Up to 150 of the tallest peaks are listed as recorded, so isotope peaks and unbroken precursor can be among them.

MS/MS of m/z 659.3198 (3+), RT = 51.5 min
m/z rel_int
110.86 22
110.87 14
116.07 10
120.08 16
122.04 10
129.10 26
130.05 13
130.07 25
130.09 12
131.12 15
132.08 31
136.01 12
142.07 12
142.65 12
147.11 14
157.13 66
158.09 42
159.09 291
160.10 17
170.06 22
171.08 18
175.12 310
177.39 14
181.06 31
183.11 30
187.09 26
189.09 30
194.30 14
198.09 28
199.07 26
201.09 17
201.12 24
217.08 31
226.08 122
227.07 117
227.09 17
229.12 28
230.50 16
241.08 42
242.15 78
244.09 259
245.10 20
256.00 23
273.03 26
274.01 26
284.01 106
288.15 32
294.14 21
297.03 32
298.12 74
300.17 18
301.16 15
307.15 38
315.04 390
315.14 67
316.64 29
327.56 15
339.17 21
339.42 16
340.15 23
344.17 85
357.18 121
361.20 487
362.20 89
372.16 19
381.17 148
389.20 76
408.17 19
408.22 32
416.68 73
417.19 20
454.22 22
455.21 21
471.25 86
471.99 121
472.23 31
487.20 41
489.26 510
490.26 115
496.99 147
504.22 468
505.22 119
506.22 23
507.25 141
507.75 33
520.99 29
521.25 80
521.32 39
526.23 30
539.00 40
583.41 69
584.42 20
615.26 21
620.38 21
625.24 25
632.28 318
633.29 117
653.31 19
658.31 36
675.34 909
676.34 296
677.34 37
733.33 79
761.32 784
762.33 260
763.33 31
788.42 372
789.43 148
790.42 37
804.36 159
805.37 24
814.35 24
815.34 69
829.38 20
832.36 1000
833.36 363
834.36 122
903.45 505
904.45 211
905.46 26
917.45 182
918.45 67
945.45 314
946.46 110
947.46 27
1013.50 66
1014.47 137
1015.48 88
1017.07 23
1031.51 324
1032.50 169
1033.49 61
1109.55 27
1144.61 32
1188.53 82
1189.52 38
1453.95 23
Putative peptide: RMTDQEAIQDLWQWR
Chance of being right: 99%
Could also be: none
Formula: C86H130N26O26S | Calculated mass: 1974.9370 Da | Precursor error: +0.3 ppm | Explained intensity: 81% | Cleavages seen: 13 of 14 | Precursor neutral mass: 1974.938 Da | Order taken from the database: R1-M2
Explained peaks: 832.36 (b7) | 675.34 (y4) | 761.32 (b6) | 489.26 (y3) | 903.45 (y6) | 361.20 (y2) | 504.22 (b4) | 788.42 (y5) | 833.36 (b7 13C) | 1031.51 (y7) | 632.28 (b5) | 945.45 (b8) | 175.12 (y1) | 676.34 (y4 13C) | 159.09 (Imm-W) | 762.33 (b6 13C) | 244.09 (int(DQ)) | 904.45 (y6 13C) | 917.45 (a8) | 1032.50 (y7 13C) | 804.36 (a7) | 789.43 (y5 13C) | 381.17 (b6++) | 507.25 (y7-H2O++) | 1014.47 (y7-NH3) | 834.36 (b7 13C2) | 357.18 (int(IQD)) | 505.22 (b4 13C) | 633.29 (b5 13C) | 490.26 (y3 13C) | 946.46 (b8 13C) | 362.20 (y2 13C) | 1015.48 (y7-NH3 13C) | 471.25 (y3-H2O) | 344.17 (y2-NH3) | 1188.53 (b10) | 733.33 (a6) | 242.15 (int(IQ)) | 389.20 (b3) | 416.68 (b7++) | 815.34 (b7-NH3) | 918.45 (a8 13C) | 315.14 (int(WQ)) | 1013.50 (y7-H2O) | 158.09 (y1-NH3) | 487.20 (b4-NH3) | 1189.52 (b10 13C) | 677.34 (y4 13C2) | 507.75 (y7-H2O++ 13C) | 288.15 (b2) | 217.08 (int(TD)) | 763.33 (b6 13C2) | 472.23 (y3-NH3) | 189.09 (int(TD-CO)) | 316.64 (b5++) | 229.12 (int(DL)) | 947.46 (b8 13C2) | 905.46 (y6 13C2) | 199.07 (int(TD-H2O)) | 805.37 (a7 13C) | 201.12 (int(DL-CO)) | 814.35 (b7-H2O) | 506.22 (b4 13C2) | 615.26 (b5-NH3) | 245.10 (int(DQ) 13C) | 417.19 (b7++ 13C) | 653.31 (precursor-H2O+++) | 408.17 (b7-NH3++) | 372.16 (b6-H2O++) | 201.09 (int(EA)) | 160.10 (Imm-W 13C)

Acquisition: Biological source: Homo sapiens. The fragmentation method was HCD.